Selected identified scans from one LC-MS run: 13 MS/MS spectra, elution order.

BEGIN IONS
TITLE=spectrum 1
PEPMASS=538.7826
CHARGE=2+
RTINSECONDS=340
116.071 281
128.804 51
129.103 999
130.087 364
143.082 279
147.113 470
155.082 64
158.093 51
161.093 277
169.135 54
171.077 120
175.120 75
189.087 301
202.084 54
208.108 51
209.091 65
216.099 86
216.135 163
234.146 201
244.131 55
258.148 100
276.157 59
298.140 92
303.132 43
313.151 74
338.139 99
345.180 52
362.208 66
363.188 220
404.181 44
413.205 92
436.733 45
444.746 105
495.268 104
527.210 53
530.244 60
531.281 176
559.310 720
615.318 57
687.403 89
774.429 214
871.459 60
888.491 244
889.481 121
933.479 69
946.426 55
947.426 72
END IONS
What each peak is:
* 147.11 = y1
* 276.16 = y2
* 363.19 = y3
* 559.31 = y5
* 687.40 = y6
* 774.43 = y7
* 888.49 = y8
* 444.75 = y8++
* 495.27 = y9++
* 189.09 = b2
* 303.13 = b3
* 615.32 = b6
* 129.10 = y1-H2O
* 130.09 = y1-NH3
* 258.15 = y2-H2O
* 345.18 = y3-H2O
* 871.46 = y8-NH3
* 171.08 = b2-H2O
* 161.09 = a2
* 202.08 = NS internal
* 216.10 = TN internal
* 216.14 = SK internal
* 413.21 = PVSE internal
Likeliest peptide: STNSKPVSEK
Assignment confidence: 0.99
Calculated monoisotopic mass: 1075.5510 Da; Precursor error: -0.3 ppm; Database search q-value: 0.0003; Precursor neutral mass: 1075.551 Da

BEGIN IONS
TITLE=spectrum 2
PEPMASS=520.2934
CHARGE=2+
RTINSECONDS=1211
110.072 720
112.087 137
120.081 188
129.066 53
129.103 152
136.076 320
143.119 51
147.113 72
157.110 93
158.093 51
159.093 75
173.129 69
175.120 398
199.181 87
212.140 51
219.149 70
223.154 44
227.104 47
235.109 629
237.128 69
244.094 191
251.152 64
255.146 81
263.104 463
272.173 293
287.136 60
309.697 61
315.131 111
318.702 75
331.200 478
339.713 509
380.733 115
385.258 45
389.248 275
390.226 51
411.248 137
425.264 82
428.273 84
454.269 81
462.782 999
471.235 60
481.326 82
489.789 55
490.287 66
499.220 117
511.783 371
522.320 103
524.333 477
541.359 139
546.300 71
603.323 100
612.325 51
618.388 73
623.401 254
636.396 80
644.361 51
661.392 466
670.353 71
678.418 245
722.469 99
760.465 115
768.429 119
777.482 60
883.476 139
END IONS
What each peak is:
* 175.12 = y1
* 272.17 = y2
* 428.27 = y3
* 541.36 = y4
* 678.42 = y5
* 339.71 = y5++
* 777.48 = y6
* 389.25 = y6++
* 462.78 = y7++
* 263.10 = b2
* 157.11 = y1-H2O
* 158.09 = y1-NH3
* 255.15 = y2-NH3
* 411.25 = y3-NH3
* 524.33 = y4-NH3
* 661.39 = y5-NH3
* 331.20 = y5-NH3++
* 760.47 = y6-NH3
* 380.73 = y6-NH3++
* 454.27 = y7-NH3++
* 235.11 = a2
* 511.78 = precursor-NH3++
* 223.15 = HL-CO internal
* 251.15 = HL internal
* 110.07 = Imm-H
* 112.09 = Imm-R-NH3
* 120.08 = Imm-F
Likeliest peptide: DFVHLRPR
Assignment confidence: 0.99
Calculated monoisotopic mass: 1038.5723 Da; Precursor error: -0.0 ppm; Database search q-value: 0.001; Precursor neutral mass: 1038.572 Da
Probably co-isolated: AGDAVVVLHR (2+, m/z 518.80): b2 129.07, b3 244.09, b4 315.13, y3 425.26, y5 623.40, y6 722.47

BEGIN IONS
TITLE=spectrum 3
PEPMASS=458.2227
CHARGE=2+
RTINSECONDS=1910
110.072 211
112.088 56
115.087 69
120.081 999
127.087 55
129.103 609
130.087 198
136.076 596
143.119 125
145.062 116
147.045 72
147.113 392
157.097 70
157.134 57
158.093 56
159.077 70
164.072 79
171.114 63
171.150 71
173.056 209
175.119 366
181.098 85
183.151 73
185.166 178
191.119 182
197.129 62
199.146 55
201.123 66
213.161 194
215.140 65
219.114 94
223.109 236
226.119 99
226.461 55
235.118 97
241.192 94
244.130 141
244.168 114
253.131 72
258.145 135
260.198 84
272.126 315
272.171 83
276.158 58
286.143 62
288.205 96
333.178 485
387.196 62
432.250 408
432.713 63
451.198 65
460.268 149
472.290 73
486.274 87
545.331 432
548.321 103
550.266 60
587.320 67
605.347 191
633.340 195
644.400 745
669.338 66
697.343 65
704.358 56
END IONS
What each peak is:
* 175.12 = y1
* 451.20 = y3
* 550.27 = y4
* 697.34 = y5
* 219.11 = b2
* 158.09 = y1-NH3
* 633.34 = y5-CH4SO
* 191.12 = a2
* 112.09 = Imm-R-NH3
* 120.08 = Imm-F
Likeliest peptide: FAFVEM[Oxidation]R
Assignment confidence: 0.95
Calculated monoisotopic mass: 914.4320 Da; Precursor error: -1.3 ppm; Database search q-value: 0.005; Precursor neutral mass: 914.431 Da

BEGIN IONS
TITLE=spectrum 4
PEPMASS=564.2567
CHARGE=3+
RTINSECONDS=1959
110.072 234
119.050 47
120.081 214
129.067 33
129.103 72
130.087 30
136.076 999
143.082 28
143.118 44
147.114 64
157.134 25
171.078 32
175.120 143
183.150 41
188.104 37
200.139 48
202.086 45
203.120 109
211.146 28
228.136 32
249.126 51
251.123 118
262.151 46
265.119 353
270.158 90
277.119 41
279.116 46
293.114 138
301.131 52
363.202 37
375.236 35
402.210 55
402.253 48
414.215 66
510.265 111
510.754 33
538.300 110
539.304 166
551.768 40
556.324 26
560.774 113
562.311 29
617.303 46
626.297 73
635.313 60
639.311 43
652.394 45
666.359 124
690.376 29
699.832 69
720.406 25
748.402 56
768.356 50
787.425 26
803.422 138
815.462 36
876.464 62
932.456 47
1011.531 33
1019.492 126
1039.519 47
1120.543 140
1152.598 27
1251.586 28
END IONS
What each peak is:
* 175.12 = y1
* 262.15 = y2
* 375.24 = y3
* 538.30 = y4
* 666.36 = y5
* 803.42 = y6
* 402.21 = y6++
* 932.46 = y7
* 1019.49 = y8
* 1120.54 = y9
* 560.77 = y9++
* 1251.59 = y10
* 626.30 = y10++
* 699.83 = y11++
* 293.11 = b2
* 551.77 = y9-H2O++
* 265.12 = a2
* 249.13 = EF-CO internal
* 251.12 = FM-CO internal
* 277.12 = EF internal
* 279.12 = FM internal
* 110.07 = Imm-H
* 120.08 = Imm-F
* 136.08 = Imm-Y
Likeliest peptide: YEFMTSEHQYISR
Assignment confidence: 0.99
Calculated monoisotopic mass: 1689.7457 Da; Precursor error: +1.5 ppm; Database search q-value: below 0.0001; Precursor neutral mass: 1689.748 Da

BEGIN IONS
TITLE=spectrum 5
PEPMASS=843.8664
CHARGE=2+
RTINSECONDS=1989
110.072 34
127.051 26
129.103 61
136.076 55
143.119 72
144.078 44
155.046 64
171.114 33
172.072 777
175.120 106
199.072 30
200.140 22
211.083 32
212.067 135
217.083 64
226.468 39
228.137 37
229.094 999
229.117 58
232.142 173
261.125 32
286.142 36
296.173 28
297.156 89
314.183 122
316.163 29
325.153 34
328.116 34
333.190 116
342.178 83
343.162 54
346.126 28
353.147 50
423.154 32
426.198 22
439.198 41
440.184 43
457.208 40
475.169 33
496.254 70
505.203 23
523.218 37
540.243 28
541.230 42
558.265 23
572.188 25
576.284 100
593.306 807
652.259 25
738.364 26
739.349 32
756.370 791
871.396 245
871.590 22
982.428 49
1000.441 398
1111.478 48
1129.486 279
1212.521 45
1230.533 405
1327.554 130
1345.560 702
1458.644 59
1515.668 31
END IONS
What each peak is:
* 175.12 = y1
* 232.14 = y2
* 333.19 = y3
* 496.25 = y4
* 593.31 = y5
* 756.37 = y6
* 871.40 = y7
* 1000.44 = y8
* 1129.49 = y9
* 1230.53 = y10
* 1345.56 = y11
* 1458.64 = y12
* 1515.67 = y13
* 172.07 = b2
* 229.09 = b3
* 342.18 = b4
* 457.21 = b5
* 316.16 = y3-NH3
* 576.28 = y5-NH3
* 738.36 = y6-H2O
* 739.35 = y6-NH3
* 982.43 = y8-H2O
* 1111.48 = y9-H2O
* 1212.52 = y10-H2O
* 1327.55 = y11-H2O
* 155.05 = b2-NH3
* 211.08 = b3-H2O
* 212.07 = b3-NH3
* 325.15 = b4-NH3
* 439.20 = b5-H2O
* 440.18 = b5-NH3
* 540.24 = b6-H2O
* 541.23 = b6-NH3
* 144.08 = a2
* 314.18 = a4
* 143.12 = GI-CO internal
* 171.11 = GI internal
* 199.07 = DT-H2O internal
* 217.08 = DT internal
* 228.14 = GGI internal
* 229.12 = ID internal
* 261.13 = YP internal
* 286.14 = GID internal
* 328.12 = DTE-H2O internal
* 343.16 = GGID internal
* 346.13 = DTE internal
* 475.17 = DTEE internal
* 136.08 = Imm-Y
Likeliest peptide: NGGIDTEEDYPYTGR
Assignment confidence: 0.99
Calculated monoisotopic mass: 1685.7169 Da; Precursor error: +0.8 ppm; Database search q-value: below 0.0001; Precursor neutral mass: 1685.718 Da

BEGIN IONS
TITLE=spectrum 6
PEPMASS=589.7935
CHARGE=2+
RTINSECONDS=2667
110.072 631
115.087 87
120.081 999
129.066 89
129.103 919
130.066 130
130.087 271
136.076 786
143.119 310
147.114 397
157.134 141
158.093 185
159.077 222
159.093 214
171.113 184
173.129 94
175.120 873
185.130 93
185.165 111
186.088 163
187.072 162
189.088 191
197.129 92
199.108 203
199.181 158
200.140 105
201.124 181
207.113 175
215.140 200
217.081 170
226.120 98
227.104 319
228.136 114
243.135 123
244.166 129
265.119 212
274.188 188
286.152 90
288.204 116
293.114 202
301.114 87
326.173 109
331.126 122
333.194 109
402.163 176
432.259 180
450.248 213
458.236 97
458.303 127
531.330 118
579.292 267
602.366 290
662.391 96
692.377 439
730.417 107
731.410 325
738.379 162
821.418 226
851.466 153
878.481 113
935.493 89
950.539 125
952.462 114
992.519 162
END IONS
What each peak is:
* 175.12 = y1
* 333.19 = y3
* 432.26 = y4
* 531.33 = y5
* 602.37 = y6
* 731.41 = y7
* 878.48 = y8
* 935.49 = y9
* 992.52 = y10
* 187.07 = b2
* 301.11 = b4
* 158.09 = y1-NH3
* 159.08 = a2
* 186.09 = AGG internal
* 120.08 = Imm-F
Likeliest peptide: DAGGFEAVVTGR
Assignment confidence: 0.99
Calculated monoisotopic mass: 1177.5728 Da; Precursor error: -0.3 ppm; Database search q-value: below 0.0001; Precursor neutral mass: 1177.572 Da
Probably co-isolated: SENAVQANMELEFQR (3+, m/z 589.28): b2 217.08, b3 331.13, b4 402.16, y3 450.25, y4 579.29, y5 692.38, y6 821.42, y7 952.46

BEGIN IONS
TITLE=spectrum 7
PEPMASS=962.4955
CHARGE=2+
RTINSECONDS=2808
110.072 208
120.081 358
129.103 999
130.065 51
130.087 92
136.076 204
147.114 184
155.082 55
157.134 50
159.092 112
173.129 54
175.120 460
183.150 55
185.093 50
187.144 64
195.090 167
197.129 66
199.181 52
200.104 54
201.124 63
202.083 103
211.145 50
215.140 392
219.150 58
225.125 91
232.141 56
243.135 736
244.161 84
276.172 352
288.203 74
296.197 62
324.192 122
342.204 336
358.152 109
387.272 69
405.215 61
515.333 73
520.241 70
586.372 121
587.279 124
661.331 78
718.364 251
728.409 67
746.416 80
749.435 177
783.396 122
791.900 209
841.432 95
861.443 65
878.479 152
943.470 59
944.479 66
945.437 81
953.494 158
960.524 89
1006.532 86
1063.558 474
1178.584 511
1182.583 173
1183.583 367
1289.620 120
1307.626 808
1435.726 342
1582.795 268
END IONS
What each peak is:
* 175.12 = y1
* 288.20 = y2
* 387.27 = y3
* 515.33 = y4
* 586.37 = y5
* 749.44 = y6
* 878.48 = y7
* 1006.53 = y8
* 1063.56 = y9
* 1178.58 = y10
* 1307.63 = y11
* 1435.73 = y12
* 718.36 = y12++
* 1582.80 = y13
* 791.90 = y13++
* 841.43 = y14++
* 243.14 = b2
* 342.20 = b3
* 746.42 = b6
* 861.44 = b7
* 1289.62 = y11-H2O
* 783.40 = y13-NH3++
* 225.13 = b2-H2O
* 324.19 = b3-H2O
* 728.41 = b6-H2O
* 215.14 = a2
* 953.49 = precursor-H2O++
* 200.10 = AQ internal
* 276.17 = FK internal
* 405.22 = FKE internal
* 520.24 = FKED internal
* 120.08 = Imm-F
* 136.08 = Imm-Y
Likeliest peptide: ELVFKEDGQEYAQVLR
Assignment confidence: 0.99
Calculated monoisotopic mass: 1922.9738 Da; Precursor error: +1.4 ppm; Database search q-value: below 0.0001; Precursor neutral mass: 1922.976 Da

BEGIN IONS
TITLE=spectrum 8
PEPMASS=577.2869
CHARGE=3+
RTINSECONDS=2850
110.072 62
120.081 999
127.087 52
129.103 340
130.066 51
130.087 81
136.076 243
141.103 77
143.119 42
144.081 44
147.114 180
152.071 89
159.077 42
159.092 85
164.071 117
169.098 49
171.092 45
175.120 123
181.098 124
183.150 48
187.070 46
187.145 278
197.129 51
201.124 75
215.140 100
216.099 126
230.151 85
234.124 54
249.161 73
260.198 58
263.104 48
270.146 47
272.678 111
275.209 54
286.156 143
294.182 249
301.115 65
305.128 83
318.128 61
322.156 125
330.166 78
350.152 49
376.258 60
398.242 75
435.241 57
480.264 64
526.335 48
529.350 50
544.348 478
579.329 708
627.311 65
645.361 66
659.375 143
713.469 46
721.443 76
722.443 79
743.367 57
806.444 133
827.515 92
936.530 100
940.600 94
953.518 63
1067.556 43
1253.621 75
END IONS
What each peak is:
* 175.12 = y1
* 645.36 = y5
* 936.53 = y7
* 743.37 = y12++
* 120.08 = Imm-F
* 136.08 = Imm-Y
Likeliest peptide: FPGTFDEYKEELVR
Assignment confidence: 0.90
Calculated monoisotopic mass: 1728.8359 Da; Precursor error: +1.7 ppm; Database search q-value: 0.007; Precursor neutral mass: 1728.839 Da

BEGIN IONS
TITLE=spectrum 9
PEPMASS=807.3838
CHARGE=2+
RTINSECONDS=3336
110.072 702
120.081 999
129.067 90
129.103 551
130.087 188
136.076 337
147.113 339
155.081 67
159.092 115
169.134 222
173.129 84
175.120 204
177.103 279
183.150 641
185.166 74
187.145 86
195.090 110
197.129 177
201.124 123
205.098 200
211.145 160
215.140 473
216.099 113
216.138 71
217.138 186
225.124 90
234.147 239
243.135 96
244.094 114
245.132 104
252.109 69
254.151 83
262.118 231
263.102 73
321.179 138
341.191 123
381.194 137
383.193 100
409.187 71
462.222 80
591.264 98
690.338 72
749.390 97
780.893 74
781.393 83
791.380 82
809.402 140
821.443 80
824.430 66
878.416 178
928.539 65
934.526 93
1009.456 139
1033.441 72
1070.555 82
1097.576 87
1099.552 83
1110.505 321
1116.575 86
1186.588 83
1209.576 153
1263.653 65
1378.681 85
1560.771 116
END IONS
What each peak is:
* 147.11 = y1
* 234.15 = y2
* 321.18 = y3
* 1070.56 = y9
* 244.09 = b2
* 1033.44 = b8
* 129.10 = y1-H2O
* 130.09 = y1-NH3
* 216.14 = y2-H2O
* 216.10 = a2
* 110.07 = Imm-H
* 120.08 = Imm-F
* 136.08 = Imm-Y
Likeliest peptide: NEYHNLFDFISSK
Assignment confidence: 0.99
Calculated monoisotopic mass: 1612.7522 Da; Precursor error: +0.5 ppm; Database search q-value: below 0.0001; Precursor neutral mass: 1612.753 Da

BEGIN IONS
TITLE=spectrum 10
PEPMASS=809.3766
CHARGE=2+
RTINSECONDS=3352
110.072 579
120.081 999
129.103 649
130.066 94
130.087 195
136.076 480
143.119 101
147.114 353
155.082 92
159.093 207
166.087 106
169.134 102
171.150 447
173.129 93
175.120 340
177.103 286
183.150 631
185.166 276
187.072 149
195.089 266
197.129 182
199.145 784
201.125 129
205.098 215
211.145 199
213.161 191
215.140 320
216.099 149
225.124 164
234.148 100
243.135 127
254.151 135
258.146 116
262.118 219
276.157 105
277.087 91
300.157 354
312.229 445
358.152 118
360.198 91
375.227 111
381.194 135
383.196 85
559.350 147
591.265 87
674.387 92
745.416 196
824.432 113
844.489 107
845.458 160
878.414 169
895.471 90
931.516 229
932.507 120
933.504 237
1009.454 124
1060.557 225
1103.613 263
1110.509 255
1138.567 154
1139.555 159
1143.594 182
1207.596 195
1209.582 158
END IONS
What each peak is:
* 147.11 = y1
* 591.27 = y5
* 878.41 = y8
* 1009.45 = y9
* 1110.51 = y10
* 1209.58 = y11
* 205.10 = b2
* 262.12 = b3
* 129.10 = y1-H2O
* 130.09 = y1-NH3
* 177.10 = a2
* 120.08 = Imm-F
Likeliest peptide: GFGFVTMSTVEEADK
Assignment confidence: 0.99
Calculated monoisotopic mass: 1616.7392 Da; Precursor error: -0.4 ppm; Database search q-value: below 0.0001; Precursor neutral mass: 1616.739 Da

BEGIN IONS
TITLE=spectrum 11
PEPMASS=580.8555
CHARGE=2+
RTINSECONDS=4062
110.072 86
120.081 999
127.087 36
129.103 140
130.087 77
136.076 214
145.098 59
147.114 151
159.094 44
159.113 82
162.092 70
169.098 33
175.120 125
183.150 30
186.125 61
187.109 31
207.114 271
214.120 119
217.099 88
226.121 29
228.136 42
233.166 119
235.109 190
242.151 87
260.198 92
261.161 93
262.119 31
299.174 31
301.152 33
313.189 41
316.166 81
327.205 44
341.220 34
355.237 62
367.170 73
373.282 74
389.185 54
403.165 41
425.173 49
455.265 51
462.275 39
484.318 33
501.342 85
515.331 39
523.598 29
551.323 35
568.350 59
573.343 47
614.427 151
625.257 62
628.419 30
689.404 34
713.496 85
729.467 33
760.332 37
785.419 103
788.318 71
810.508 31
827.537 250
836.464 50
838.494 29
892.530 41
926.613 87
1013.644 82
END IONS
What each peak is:
* 147.11 = y1
* 260.20 = y2
* 373.28 = y3
* 501.34 = y4
* 614.43 = y5
* 713.50 = y6
* 827.54 = y7
* 926.61 = y8
* 1013.64 = y9
* 235.11 = b2
* 129.10 = y1-H2O
* 130.09 = y1-NH3
* 484.32 = y4-NH3
* 810.51 = y7-NH3
* 217.10 = b2-H2O
* 316.17 = b3-H2O
* 207.11 = a2
* 159.11 = SV-CO internal
* 169.10 = SV-H2O internal
* 186.13 = VN-CO internal
* 187.11 = SV internal
* 214.12 = VN internal
* 242.15 = LQ internal
* 301.15 = SVN internal
* 313.19 = VNV internal
* 327.21 = NVL internal
* 341.22 = VLQ internal
* 355.24 = LQL internal
* 455.27 = NVLQ internal
* 120.08 = Imm-F
Likeliest peptide: FSVNVLQLLK
Assignment confidence: 0.99
Calculated monoisotopic mass: 1159.6965 Da; Precursor error: -0.0 ppm; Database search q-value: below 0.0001; Precursor neutral mass: 1159.696 Da

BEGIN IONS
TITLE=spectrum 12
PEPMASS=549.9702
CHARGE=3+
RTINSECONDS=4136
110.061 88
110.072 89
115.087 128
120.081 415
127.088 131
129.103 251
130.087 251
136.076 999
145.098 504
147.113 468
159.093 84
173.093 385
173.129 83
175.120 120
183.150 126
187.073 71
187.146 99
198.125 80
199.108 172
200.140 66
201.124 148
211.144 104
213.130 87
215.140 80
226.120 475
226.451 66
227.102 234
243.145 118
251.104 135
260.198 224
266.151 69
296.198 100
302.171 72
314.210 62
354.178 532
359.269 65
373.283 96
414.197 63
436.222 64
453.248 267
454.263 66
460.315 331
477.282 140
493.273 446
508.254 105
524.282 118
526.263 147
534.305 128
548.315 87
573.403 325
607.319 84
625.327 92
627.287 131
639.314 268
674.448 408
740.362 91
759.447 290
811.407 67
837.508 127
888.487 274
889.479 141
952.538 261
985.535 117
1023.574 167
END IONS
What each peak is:
* 147.11 = y1
* 260.20 = y2
* 373.28 = y3
* 187.15 = y3++
* 460.32 = y4
* 573.40 = y5
* 674.45 = y6
* 837.51 = y7
* 952.54 = y8
* 1023.57 = y9
* 173.09 = b2
* 526.26 = b5
* 625.33 = b6
* 811.41 = b8
* 129.10 = y1-H2O
* 130.09 = y1-NH3
* 508.25 = b5-H2O
* 607.32 = b6-H2O
* 145.10 = a2
* 173.13 = LS-CO internal
* 187.07 = AD internal
* 198.13 = PQ-CO internal
* 199.11 = TP internal
* 201.12 = LS internal
* 215.14 = TL internal
* 226.12 = PQ internal
* 296.20 = LSL-H2O internal
* 302.17 = TLS internal
* 314.21 = LSL internal
* 354.18 = PQQ internal
* 414.20 = QVAD internal
* 453.25 = PQQV internal
* 524.28 = PQQVA internal
* 639.31 = PQQVAD internal
* 136.08 = Imm-Y
Likeliest peptide: ATPQQVADYTLSLLK
Assignment confidence: 0.99
Calculated monoisotopic mass: 1646.8879 Da; Precursor error: +0.5 ppm; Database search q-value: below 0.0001; Precursor neutral mass: 1646.889 Da

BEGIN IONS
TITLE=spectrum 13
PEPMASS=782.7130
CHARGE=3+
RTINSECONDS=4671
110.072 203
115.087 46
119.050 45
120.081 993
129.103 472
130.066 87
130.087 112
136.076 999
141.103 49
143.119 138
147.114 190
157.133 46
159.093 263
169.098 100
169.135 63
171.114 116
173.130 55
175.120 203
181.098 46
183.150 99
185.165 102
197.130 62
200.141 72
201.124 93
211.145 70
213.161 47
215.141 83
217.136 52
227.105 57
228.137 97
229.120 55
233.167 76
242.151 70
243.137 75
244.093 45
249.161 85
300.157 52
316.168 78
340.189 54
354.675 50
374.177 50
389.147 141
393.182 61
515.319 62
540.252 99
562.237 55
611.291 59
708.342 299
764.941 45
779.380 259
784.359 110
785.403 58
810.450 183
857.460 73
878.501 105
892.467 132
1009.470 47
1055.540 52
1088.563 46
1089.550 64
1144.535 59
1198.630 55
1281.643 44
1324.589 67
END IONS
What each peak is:
* 147.11 = y1
* 393.18 = y3
* 540.25 = y4
* 611.29 = y5
* 708.34 = y6
* 354.68 = y6++
* 779.38 = y7
* 892.47 = y8
* 389.15 = b3
* 1144.54 = b10
* 129.10 = y1-H2O
* 130.09 = y1-NH3
* 141.10 = AP-CO internal
* 169.10 = AP internal
* 200.14 = NL-CO internal
* 201.12 = LD-CO internal
* 228.14 = NL internal
* 229.12 = LD internal
* 316.17 = PAF internal
* 562.24 = PAFMD internal
* 120.08 = Imm-F
* 136.08 = Imm-Y
Likeliest peptide: [Gln->pyro-Glu]-QYNLDNKLDGFYIAPAFMDK
Assignment confidence: 0.90
Calculated monoisotopic mass: 2345.1038 Da; Precursor error: +5.7 ppm; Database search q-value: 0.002; Precursor neutral mass: 2345.117 Da

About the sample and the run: Proteolytic enzyme: trypsin. MS/MS fragmentation: HCD.